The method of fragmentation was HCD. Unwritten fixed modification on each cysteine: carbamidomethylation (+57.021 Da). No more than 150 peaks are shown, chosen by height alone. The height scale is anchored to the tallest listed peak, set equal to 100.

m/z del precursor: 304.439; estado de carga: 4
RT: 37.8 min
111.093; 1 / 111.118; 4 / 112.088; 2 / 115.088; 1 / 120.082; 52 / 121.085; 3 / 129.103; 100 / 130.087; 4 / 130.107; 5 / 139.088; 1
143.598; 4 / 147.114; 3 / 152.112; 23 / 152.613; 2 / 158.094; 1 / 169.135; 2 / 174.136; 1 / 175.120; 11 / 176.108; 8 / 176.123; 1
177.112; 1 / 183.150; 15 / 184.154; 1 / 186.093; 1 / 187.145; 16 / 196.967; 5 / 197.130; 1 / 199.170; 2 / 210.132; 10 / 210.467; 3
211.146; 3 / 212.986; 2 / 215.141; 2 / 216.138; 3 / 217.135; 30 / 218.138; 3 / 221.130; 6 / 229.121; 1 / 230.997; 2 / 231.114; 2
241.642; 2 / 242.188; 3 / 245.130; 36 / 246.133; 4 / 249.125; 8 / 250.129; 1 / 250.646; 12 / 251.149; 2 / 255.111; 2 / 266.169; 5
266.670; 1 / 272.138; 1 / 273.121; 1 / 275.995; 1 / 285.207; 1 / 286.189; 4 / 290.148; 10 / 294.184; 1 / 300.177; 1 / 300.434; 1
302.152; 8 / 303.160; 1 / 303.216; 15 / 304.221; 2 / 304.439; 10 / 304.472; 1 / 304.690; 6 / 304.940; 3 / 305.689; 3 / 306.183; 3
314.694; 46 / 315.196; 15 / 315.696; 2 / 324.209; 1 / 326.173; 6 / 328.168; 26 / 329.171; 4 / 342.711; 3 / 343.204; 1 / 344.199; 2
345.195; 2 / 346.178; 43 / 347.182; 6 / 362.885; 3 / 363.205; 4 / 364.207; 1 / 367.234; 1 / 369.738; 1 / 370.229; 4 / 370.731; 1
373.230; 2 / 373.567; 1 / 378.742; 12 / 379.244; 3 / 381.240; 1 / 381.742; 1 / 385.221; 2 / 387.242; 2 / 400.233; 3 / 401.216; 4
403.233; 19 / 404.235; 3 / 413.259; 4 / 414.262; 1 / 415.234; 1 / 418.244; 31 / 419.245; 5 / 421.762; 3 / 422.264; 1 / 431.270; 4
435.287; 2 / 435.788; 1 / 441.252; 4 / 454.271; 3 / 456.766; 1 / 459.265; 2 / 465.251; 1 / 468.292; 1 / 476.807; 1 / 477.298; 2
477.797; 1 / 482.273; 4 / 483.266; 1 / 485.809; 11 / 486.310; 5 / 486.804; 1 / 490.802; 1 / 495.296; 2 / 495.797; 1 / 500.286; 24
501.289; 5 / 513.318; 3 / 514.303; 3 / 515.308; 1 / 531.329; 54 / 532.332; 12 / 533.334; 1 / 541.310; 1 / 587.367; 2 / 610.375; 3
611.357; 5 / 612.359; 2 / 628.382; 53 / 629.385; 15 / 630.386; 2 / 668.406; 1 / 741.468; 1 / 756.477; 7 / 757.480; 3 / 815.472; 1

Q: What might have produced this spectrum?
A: PFTIKPLDRK, probability 99%

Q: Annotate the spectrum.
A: 112.088: Imm-R-NH3 | 120.082: Imm-F | 121.085: Imm-F 13C | 129.103: y1-H2O | 130.087: y1-NH3 | 130.107: y1-H2O 13C | 143.598: y2-NH3++ | 147.114: y1 | 152.112: y2++ | 152.613: y2++ 13C | 183.150: PL-CO internal | 184.154: PL-CO internal 13C | 187.145: TI-CO internal | 197.130: TI-H2O internal | 210.132: y5+++ | 210.467: y5+++ 13C | 211.146: PL internal | 215.141: TI internal | 217.135: a2 | 218.138: a2 13C | 221.130: FT-CO internal | 229.121: LD internal | 231.114: FT-H2O internal | 242.188: IK internal | 245.130: b2 | 246.133: b2 13C | 249.125: FT internal | 250.129: FT internal 13C | 266.169: y4++ | 266.670: y4++ 13C | 272.138: DR internal | 285.207: y2-H2O | 286.189: y2-NH3 | 294.184: b5++ | 304.439: prec++++ | 304.690: prec++++ 13C | 304.940: prec++++ 13C2 | 306.183: y5-NH3++ | 314.694: y5++ | 315.196: y5++ 13C | 315.696: y5++ 13C2 | 324.209: y8+++ | 326.173: PLD internal | 328.168: b3-H2O | 329.171: b3-H2O 13C | 342.711: b6++ | 346.178: b3 | 347.182: b3 13C | 369.738: y6-H2O++ | 370.229: y6-NH3++ | 370.731: y6-NH3++ 13C | 373.230: y9+++ | 373.567: y9+++ 13C | 378.742: y6++ | 379.244: y6++ 13C | 385.221: LDR internal | 400.233: y3-H2O | 401.216: y3-NH3 | 418.244: y3 | 419.245: y3 13C | 431.270: a4 | 435.287: y7++ | 435.788: y7++ 13C | 441.252: b4-H2O | 454.271: KPLD internal | 456.766: b8++ | 459.265: b4 | 476.807: y8-H2O++ | 477.298: y8-NH3++ | 477.797: y8-NH3++ 13C | 482.273: PLDR internal | 485.809: y8++ | 486.310: y8++ 13C | 513.318: y4-H2O | 514.303: y4-NH3 | 515.308: y4-NH3 13C | 531.329: y4 | 532.332: y4 13C | 533.334: y4 13C2 | 610.375: y5-H2O | 611.357: y5-NH3 | 612.359: y5-NH3 13C | 628.382: y5 | 629.385: y5 13C | 630.386: y5 13C2 | 756.477: y6 | 757.480: y6 13C

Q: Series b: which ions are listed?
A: b2, b3, b4, b5, b6 and b8.